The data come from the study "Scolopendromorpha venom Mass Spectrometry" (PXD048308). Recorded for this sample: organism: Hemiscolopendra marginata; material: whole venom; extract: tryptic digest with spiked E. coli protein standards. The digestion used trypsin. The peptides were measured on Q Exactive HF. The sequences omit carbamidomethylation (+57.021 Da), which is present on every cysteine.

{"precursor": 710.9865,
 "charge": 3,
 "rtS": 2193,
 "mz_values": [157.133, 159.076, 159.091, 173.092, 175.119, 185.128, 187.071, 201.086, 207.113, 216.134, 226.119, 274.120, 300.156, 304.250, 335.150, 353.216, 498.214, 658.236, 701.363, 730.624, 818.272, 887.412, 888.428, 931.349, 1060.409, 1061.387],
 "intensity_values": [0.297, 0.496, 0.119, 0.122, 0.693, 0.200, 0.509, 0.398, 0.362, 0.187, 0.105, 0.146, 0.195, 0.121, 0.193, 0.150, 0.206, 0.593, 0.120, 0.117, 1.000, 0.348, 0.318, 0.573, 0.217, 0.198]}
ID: GEICDKLALAELCCYCR [99%]
Elemental formula: C87H143N25O29S4; Monoisotopic mass: 2129.9366 Da; Mass error: +0.5 ppm; Precursor neutral mass: 2129.938 Da
What each peak is: 175.119 = y1; 335.150 = y2; 498.214 = y3; 658.236 = y4; 818.272 = y5; 931.349 = y6; 1060.409 = y7; 187.071 = b2; 300.156 = b3; 887.412 = b8; 159.076 = a2; 157.133 = int. LA-CO; 173.092 = int. AE-CO; 185.128 = int. LA; 201.086 = int. AE; 274.120 = int. IC